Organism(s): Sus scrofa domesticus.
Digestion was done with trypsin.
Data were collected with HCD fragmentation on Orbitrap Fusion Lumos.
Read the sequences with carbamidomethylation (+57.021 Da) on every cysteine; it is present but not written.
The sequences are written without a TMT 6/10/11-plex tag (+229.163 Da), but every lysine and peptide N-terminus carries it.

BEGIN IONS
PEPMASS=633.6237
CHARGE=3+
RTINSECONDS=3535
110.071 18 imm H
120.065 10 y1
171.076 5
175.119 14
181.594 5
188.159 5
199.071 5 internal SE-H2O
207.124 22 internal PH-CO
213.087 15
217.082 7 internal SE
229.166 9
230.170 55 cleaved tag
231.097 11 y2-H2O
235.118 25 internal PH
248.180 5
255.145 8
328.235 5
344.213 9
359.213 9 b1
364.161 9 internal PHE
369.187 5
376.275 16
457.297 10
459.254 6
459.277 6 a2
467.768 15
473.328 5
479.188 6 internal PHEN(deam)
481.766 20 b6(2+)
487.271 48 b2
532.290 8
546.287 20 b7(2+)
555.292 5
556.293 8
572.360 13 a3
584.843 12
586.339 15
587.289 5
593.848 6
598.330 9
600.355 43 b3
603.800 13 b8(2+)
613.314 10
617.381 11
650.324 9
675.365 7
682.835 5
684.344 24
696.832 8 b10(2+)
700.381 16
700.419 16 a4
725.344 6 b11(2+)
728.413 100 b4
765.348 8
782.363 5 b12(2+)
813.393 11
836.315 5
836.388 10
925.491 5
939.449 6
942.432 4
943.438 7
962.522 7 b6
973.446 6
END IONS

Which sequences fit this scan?
EQLQPHEN(deam)GEGNSET - 0.98

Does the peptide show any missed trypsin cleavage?
The peptide contains none.